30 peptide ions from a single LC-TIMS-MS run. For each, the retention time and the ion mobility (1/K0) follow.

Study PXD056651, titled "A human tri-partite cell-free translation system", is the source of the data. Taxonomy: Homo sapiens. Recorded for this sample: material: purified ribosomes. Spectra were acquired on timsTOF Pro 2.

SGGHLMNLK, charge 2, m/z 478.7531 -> 1/K0 0.817, RT 21.3 min
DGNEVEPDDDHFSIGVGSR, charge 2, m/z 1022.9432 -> 1/K0 1.135, RT 58.1 min
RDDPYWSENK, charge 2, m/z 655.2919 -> 1/K0 0.919, RT 22.3 min
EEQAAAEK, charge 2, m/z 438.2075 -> 1/K0 0.763, RT 7.1 min
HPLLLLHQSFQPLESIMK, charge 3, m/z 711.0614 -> 1/K0 0.897, RT 91.3 min
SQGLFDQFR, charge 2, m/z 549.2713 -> 1/K0 0.857, RT 64.7 min
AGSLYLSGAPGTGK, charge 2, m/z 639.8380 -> 1/K0 0.933, RT 46.2 min
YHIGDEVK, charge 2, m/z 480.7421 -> 1/K0 0.810, RT 21.3 min
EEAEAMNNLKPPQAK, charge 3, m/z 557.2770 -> 1/K0 0.864, RT 36.9 min
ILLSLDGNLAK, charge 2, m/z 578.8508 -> 1/K0 0.910, RT 76.3 min
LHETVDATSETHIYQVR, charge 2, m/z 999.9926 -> 1/K0 1.200, RT 41.1 min
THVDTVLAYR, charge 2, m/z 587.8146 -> 1/K0 0.894, RT 37.8 min
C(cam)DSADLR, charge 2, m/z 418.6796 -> 1/K0 0.777, RT 11.8 min
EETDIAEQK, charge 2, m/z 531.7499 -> 1/K0 0.843, RT 14.9 min
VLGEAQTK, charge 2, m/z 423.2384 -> 1/K0 0.752, RT 13.5 min
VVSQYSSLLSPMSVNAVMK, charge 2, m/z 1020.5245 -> 1/K0 1.189, RT 93.4 min
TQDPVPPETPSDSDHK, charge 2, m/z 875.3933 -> 1/K0 1.037, RT 25.4 min
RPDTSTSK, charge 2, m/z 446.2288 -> 1/K0 0.746, RT 1.5 min
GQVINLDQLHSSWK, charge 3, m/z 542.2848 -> 1/K0 0.793, RT 66.9 min
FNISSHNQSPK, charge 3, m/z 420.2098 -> 1/K0 0.726, RT 18.9 min
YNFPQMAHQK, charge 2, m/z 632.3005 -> 1/K0 0.958, RT 36.4 min
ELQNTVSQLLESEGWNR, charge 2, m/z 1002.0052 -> 1/K0 1.170, RT 94.4 min
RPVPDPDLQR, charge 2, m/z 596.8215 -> 1/K0 0.903, RT 26.3 min
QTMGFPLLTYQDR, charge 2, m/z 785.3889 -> 1/K0 1.029, RT 87.6 min
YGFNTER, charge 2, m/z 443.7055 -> 1/K0 0.784, RT 24.7 min
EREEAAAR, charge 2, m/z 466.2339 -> 1/K0 0.801, RT 4.8 min
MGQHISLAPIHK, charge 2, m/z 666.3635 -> 1/K0 0.981, RT 35.4 min
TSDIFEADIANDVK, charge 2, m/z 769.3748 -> 1/K0 1.002, RT 73.0 min
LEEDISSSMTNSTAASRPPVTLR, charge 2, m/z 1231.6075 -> 1/K0 1.304, RT 62.5 min
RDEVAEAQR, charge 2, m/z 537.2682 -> 1/K0 0.843, RT 9.1 min